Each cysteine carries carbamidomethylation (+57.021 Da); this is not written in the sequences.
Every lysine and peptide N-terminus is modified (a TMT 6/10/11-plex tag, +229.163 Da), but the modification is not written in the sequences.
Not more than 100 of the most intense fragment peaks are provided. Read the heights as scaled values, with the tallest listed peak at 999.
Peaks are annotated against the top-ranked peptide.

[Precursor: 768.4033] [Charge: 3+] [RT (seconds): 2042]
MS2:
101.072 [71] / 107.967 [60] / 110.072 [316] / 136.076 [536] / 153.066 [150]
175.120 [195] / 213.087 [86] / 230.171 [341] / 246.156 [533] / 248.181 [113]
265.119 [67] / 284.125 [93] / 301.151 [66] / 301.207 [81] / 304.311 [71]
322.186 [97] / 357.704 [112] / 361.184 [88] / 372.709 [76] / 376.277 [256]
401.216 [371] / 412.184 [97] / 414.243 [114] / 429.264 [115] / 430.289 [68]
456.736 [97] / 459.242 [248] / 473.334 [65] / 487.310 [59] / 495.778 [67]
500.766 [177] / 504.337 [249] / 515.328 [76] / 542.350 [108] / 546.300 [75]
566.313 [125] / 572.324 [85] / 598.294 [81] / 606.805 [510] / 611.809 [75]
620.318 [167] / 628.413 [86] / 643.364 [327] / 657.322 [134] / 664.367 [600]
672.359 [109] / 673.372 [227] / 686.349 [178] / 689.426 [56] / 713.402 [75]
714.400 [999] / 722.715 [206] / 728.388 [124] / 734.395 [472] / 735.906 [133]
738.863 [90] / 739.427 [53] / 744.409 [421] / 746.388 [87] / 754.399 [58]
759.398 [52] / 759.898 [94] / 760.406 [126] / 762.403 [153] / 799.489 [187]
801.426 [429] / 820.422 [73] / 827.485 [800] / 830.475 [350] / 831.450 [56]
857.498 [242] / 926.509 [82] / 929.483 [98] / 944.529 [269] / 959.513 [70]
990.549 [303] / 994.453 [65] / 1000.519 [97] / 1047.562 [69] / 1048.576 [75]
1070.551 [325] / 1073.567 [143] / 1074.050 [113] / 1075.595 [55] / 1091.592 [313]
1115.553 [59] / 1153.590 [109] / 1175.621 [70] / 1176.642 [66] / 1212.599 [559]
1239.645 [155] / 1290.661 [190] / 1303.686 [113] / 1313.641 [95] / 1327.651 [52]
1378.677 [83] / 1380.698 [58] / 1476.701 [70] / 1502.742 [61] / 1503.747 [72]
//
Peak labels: 376.277 is y1 +K; 504.337 is y2 +Q; 664.367 is y3 +C; 801.426 is y4 +H; 401.216 is y4²⁺; 929.483 is y5 +Q; 1000.519 is y6 +A; 500.766 is y6²⁺; 1115.553 is y7 +D; 1212.599 is y8 +P; 606.805 is y8²⁺; 1313.641 is y9 +T; 657.322 is y9²⁺; 1476.701 is y10 +Y; 738.863 is y10²⁺; 459.242 is b3 +GGD; 572.324 is b4 +L; 643.364 is b5 +A; 714.400 is b6 +A; 827.485 is b7 +I; 990.549 is b8 +Y; 1091.592 is b9 +T; 1303.686 is b11 +PD; 820.422 is b14²⁺ +AQH; 487.310 is y2-NH3; 456.736 is y5-NH3²⁺; 598.294 is y8-NH3²⁺; 799.489 is a7; 762.403 is prec-H2O³⁺; 213.087 is internal PD; 265.119 is internal YT; 284.125 is internal PDA; 412.184 is internal PDAQ; 101.072 is Q immonium; 110.072 is H immonium; 136.076 is Y immonium; 230.171 is tag ion
Ranked matches: {"GGDLAAIYTPDAQHCQK": 0.99}
Elemental formula: C94[13C]8H161N25[15N]2O31S | Theoretical neutral mass: 2302.1782 Da | Precursor mass error: +4.3 ppm | Share of listed intensity explained: 53% | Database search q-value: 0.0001 | Protein: Plasma kallikrein (Klkb1, P14272) | Order taken from the database: G1-D3

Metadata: Sample origin: Rattus norvegicus. Proteins were digested with trypsin. Note that the data were acquired on Q Exactive HF with HCD fragmentation.